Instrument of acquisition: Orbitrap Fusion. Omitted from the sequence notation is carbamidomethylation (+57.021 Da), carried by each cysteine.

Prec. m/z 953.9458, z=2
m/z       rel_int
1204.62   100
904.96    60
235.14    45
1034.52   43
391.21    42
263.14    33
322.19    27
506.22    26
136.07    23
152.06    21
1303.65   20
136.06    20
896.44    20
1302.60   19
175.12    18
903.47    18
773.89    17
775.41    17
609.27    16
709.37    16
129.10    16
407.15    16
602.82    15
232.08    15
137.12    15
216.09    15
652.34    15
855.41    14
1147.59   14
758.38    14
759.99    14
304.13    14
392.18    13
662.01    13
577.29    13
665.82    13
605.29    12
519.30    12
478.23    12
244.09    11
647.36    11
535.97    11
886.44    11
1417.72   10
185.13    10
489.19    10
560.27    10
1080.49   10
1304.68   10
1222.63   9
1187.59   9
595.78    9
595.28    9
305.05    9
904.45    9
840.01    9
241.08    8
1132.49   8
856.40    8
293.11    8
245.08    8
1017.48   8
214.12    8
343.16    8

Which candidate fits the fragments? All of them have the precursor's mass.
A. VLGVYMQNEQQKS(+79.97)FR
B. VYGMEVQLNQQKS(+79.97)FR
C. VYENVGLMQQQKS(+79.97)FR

It is C, VYENVGLMQQQKS(+79.97)FR.

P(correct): 99%
Matched peaks: y10-H3PO4 = 1204.62, precursor-H3PO4^2 = 904.96, a2 = 235.14, b9 = 1034.52, y3-H3PO4 = 391.21, b2 = 263.14, y2 = 322.19, b4 = 506.22, imm Y = 136.07, y10 = 1302.60, y1 = 175.12, y7-H3PO4 = 903.47, y13-H3PO4^2 = 773.89, b7 = 775.41, y12-H3PO4^2 = 709.37, int(YEN) = 407.15, y10-H3PO4^2 = 602.82, y11-H3PO4^2 = 652.34, y9-H3PO4 = 1147.59, y12^2 = 758.38, b3 = 392.18, a5 = 577.29, b5 = 605.29, y4-H3PO4 = 519.30, a4 = 478.23, int(EN) = 244.09, y5-H3PO4 = 647.36, y12-H3PO4 = 1417.72, y3 = 489.19, y8 = 1132.49, int(YE) = 293.11, b9-NH3 = 1017.48, int(NV) = 214.12, int(ENV) = 343.16